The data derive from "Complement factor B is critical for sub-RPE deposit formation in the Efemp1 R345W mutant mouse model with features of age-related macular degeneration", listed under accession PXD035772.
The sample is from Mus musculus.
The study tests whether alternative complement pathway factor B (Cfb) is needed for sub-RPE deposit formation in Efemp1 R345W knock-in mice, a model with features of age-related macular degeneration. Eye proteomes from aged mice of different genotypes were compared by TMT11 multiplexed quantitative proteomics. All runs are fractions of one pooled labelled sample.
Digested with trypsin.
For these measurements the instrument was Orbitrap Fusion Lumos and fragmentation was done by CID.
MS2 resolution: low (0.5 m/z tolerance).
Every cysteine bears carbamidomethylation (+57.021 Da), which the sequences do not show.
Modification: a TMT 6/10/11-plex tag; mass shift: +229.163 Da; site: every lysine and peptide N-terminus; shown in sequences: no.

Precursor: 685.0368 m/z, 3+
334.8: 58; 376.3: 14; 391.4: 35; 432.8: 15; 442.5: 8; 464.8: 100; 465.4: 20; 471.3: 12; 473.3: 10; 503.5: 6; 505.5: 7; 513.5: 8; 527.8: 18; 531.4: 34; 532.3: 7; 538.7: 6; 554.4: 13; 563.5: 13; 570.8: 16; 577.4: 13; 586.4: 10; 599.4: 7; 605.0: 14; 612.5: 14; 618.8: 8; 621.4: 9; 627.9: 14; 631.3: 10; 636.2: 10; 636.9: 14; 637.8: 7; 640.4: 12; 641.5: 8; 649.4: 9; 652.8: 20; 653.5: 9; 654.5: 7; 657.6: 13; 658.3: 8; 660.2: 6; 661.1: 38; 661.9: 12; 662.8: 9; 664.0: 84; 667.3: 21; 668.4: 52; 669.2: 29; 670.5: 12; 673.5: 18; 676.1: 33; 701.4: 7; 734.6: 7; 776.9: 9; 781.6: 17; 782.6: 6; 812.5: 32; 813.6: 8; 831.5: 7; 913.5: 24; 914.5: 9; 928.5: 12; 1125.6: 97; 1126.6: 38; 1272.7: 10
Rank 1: TSIHIM(ox)PDTPEINLAR, probability 99%
Chemical formula: C86[13C]4H150N23[15N]O28S
Theoretical neutral mass: 2052.0877 Da
Mass error: +0.4 ppm
Matched intensity: 61%
Backbone bonds with an ion: 9 of 15
Protein's organism: Mus musculus
Measured neutral mass: 2052.089 Da
Fragment annotation:
334.8: 58 = b4²⁺; 376.3: 14 = unassigned; 391.4: 35 = b5²⁺; 432.8: 15 = unassigned; 442.5: 8 = unassigned; 464.8: 100 = b6²⁺; 465.4: 20 = unassigned; 471.3: 12 = unassigned; 473.3: 10 = y4; 503.5: 6 = a3; 505.5: 7 = unassigned; 513.5: 8 = b7²⁺; 527.8: 18 = unassigned; 531.4: 34 = b3; 532.3: 7 = b3 13C; 538.7: 6 = unassigned; 554.4: 13 = y10-H2O²⁺; 563.5: 13 = y10²⁺; 570.8: 16 = b8²⁺; 577.4: 13 = unassigned; 586.4: 10 = y5; 599.4: 7 = unassigned; 605.0: 14 = unassigned; 612.5: 14 = b9-H2O²⁺; 618.8: 8 = unassigned; 621.4: 9 = b9²⁺; 627.9: 14 = y11-H2O²⁺; 631.3: 10 = unassigned; 636.2: 10 = unassigned; 636.9: 14 = y11²⁺; 637.8: 7 = unassigned; 640.4: 12 = unassigned; 641.5: 8 = unassigned; 649.4: 9 = unassigned; 652.8: 20 = unassigned; 653.5: 9 = unassigned; 654.5: 7 = unassigned; 657.6: 13 = unassigned; 658.3: 8 = unassigned; 660.2: 6 = unassigned; 661.1: 38 = b10-H2O²⁺; 661.9: 12 = unassigned; 662.8: 9 = unassigned; 664.0: 84 = unassigned; 667.3: 21 = unassigned; 668.4: 52 = b4; 669.2: 29 = b4 13C; 670.5: 12 = unassigned; 673.5: 18 = unassigned; 676.1: 33 = unassigned; 701.4: 7 = unassigned; 734.6: 7 = b11²⁺; 776.9: 9 = unassigned; 781.6: 17 = b5; 782.6: 6 = b5 13C; 812.5: 32 = y7; 813.6: 8 = y7 13C; 831.5: 7 = unassigned; 913.5: 24 = y8; 914.5: 9 = y8 13C; 928.5: 12 = b6; 1125.6: 97 = y10; 1126.6: 38 = y10 13C; 1272.7: 10 = y11